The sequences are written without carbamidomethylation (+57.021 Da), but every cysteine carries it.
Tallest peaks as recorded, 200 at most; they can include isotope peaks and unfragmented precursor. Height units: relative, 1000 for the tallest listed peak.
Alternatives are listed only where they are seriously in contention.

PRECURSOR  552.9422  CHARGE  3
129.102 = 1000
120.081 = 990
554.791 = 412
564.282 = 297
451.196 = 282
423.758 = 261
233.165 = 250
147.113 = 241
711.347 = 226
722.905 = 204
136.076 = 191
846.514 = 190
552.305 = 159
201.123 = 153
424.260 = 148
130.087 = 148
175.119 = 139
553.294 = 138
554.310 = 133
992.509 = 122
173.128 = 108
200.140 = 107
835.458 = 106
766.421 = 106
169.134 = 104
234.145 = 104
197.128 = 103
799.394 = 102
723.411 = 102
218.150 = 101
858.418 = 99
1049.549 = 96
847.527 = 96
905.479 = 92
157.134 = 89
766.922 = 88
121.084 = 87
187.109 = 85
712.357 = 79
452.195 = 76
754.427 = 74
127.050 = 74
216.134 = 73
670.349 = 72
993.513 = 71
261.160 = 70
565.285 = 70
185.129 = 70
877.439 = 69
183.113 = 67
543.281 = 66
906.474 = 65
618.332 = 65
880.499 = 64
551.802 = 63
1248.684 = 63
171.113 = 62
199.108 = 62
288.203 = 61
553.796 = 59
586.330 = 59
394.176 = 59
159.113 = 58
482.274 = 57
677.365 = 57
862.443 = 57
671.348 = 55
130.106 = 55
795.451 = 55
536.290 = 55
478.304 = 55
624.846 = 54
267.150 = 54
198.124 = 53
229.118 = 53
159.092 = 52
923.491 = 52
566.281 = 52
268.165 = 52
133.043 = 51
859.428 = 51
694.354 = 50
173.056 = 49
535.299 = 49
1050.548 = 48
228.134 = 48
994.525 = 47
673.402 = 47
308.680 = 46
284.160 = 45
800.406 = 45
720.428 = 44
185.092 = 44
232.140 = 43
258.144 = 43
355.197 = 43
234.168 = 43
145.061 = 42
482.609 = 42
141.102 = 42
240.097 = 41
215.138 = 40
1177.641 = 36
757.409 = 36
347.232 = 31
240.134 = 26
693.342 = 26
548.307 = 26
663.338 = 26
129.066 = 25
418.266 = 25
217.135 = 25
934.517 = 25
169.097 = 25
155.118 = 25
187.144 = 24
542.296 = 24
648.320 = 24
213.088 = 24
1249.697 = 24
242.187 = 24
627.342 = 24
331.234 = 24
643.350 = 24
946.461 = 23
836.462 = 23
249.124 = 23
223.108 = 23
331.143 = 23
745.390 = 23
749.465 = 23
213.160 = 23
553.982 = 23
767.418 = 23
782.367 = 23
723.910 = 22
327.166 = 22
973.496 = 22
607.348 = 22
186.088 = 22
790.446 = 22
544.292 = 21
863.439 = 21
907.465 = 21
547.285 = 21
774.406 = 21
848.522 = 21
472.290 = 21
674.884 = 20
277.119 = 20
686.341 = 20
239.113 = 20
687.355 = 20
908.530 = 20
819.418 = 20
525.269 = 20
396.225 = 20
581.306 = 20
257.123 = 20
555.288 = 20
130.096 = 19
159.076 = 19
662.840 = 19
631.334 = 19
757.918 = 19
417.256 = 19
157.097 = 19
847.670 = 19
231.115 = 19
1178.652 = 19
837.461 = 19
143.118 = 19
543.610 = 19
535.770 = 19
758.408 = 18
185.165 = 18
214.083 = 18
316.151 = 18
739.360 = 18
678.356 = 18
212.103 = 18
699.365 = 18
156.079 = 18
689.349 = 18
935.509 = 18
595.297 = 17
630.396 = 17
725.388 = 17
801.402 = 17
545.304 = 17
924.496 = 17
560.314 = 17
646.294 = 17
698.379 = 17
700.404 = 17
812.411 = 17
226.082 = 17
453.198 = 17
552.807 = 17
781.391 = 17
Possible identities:
- GDLKQQEFFLGCSK (99%)
Modifications: only the fixed ones
Precursor error: +4.2 ppm
Intensity explained: 36%
Backbone bonds with an ion: 11 of 13
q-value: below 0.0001
Identified fragments:
129.102  y1-H2O
120.081  imm. F
564.282  y5
451.196  y4
147.113  y1
711.347  y6
130.087  y1-NH3
234.145  y2
799.394  b7
858.418  y7
121.084  imm. F isotope
712.357  y6 isotope
452.195  y4 isotope
216.134  y2-H2O
670.349  b6
565.285  y5 isotope
199.108  b4-NH3^2
394.176  y3
671.348  b6 isotope
130.106  y1-H2O isotope
133.043  imm. C(cam)
859.428  y7 isotope
173.056  b2
258.144  a3
145.061  a2
693.342  y6-H2O
217.135  y2-H2O isotope
542.296  b5
946.461  b8
331.143  int(LGC)
782.367  b7-NH3
327.166  b6-NH3^2
686.341  y11^2
525.269  b5-NH3
396.225  b4-H2O
595.297  b10-NH3^2
453.198  y4 2nd isotope
781.391  b7-H2O

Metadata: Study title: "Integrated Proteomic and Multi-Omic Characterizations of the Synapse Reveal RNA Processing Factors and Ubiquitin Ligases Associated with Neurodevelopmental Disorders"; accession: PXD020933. Organisms in this study: Homo sapiens and Mus musculus. Proteolytic enzyme: trypsin. Spectra were acquired by HCD fragmentation; the instrument was Q Exactive.